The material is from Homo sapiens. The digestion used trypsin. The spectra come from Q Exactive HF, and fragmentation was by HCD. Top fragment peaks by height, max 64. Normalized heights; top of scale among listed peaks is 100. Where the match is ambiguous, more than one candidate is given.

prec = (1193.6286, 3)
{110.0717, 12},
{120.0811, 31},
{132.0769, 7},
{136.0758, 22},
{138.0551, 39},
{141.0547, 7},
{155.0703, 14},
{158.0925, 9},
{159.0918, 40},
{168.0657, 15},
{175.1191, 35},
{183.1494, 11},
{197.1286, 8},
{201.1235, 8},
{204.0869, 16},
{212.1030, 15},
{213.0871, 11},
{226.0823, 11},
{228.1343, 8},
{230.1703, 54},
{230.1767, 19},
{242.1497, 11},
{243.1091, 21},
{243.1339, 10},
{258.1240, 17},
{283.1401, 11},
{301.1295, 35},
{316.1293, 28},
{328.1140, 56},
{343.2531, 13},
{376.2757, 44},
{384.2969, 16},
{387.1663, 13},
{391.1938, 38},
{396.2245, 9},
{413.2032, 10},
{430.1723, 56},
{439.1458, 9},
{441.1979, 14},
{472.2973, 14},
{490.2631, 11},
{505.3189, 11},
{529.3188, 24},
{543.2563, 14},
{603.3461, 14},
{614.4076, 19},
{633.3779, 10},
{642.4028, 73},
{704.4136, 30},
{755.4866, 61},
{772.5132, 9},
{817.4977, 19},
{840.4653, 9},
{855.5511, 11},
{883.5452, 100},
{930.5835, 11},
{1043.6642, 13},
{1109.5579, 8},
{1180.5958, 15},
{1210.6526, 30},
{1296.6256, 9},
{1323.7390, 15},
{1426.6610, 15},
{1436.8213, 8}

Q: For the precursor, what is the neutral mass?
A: 3577.864 Da, calculated as (m/z − 1.00728) × 3.

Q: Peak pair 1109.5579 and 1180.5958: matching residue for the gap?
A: A difference of 71.0379 is observed; it matches alanine (A), residue mass 71.0371.

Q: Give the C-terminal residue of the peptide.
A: Residue: arginine (R).

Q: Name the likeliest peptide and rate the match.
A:
1. (tmt)-LEGLIQPDDLINQLTFIMDANQTYLVSER	almost certain, 99%

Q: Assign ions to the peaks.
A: 120.0811 imm. F; 136.0758 imm. Y; 158.0925 y1-NH3; 175.1191 y1; 230.1703 whole tag; 328.1140 internal PDD; 343.2531 b1; 391.1938 y3; 441.1979 internal PDDL; 472.2973 b2; 490.2631 y4; 529.3188 b3; 603.3461 y5; 614.4076 a4; 642.4028 b4; 755.4866 b5; 855.5511 a6; 883.5452 b6; 1109.5579 y9; 1180.5958 y10; 1210.6526 b9; 1323.7390 b10; 1426.6610 y12; 1436.8213 b11

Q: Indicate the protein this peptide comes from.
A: FAS-associated factor 2 (FAF2, Q96CS3), residues 249 to 277.

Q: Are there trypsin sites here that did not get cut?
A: None were missed.